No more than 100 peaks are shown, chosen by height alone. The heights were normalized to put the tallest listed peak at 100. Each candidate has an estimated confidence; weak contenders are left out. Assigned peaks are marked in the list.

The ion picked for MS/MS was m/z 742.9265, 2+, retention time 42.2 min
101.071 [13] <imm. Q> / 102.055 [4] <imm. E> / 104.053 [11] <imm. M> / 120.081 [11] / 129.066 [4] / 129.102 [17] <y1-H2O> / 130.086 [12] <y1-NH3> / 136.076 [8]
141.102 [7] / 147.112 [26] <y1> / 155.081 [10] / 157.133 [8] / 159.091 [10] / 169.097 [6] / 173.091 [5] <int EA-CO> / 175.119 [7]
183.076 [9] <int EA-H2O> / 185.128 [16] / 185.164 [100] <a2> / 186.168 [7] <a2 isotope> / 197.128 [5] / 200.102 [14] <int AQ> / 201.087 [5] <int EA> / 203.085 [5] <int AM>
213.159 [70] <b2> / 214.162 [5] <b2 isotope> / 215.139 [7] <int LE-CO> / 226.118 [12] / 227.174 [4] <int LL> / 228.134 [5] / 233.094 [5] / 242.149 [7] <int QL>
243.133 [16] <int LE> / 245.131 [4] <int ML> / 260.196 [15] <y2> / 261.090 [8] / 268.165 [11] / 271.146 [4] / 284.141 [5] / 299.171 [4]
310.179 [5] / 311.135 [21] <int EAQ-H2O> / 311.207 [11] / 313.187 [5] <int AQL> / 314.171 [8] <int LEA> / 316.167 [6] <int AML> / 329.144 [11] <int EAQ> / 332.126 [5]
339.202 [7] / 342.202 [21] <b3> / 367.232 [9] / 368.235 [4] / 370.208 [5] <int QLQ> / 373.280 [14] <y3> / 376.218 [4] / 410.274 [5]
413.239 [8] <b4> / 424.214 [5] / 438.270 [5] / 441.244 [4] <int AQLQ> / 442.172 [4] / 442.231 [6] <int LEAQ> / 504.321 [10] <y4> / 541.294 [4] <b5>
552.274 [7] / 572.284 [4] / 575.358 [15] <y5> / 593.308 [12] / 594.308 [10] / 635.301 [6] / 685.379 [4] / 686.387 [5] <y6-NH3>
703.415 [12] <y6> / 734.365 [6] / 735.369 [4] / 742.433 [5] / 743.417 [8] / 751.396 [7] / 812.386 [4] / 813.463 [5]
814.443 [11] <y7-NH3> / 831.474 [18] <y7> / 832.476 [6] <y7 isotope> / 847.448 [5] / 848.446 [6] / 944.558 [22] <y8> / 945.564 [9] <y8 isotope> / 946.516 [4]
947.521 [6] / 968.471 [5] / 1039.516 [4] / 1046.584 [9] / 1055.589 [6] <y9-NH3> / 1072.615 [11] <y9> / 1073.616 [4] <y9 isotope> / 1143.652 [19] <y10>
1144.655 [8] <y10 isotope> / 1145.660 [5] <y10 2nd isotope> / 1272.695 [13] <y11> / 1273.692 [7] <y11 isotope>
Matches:
#1 VLEAQLQQAMLLK [99%]
Modifications: none | Molecular formula: C66H117N17O19S | Calculated mass: 1483.8432 Da | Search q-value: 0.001 | Measured neutral mass: 1483.838 Da

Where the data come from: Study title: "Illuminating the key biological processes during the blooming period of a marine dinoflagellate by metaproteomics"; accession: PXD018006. The sample was obtained from Prorocentrum donghaiense. Metaproteomic comparison of field-collected cells of the bloom-forming marine dinoflagellate Prorocentrum donghaiense at non-bloom, mid-bloom and late-bloom stages, asking how high biomass growth is sustained under low CO2 and inorganic nutrients. The deposited runs appear to be high-pH fractions of peptide samples. Trypsin digestion, Strata-X C18 desalting, high-pH reversed-phase fractionation into 10 fractions, each analysed twice by nano-LC-MS/MS on a Q Exactive HF, data-dependent top-30 acquisition, label-free. Recorded for this sample: material: cells (field phytoplankton); setting: coastal sea, dinoflagellate bloom area; extract: tryptic peptides, high-pH reversed-phase fraction. The sample was digested using trypsin. The measurements used Q Exactive HF as the mass spectrometer and HCD for fragmentation.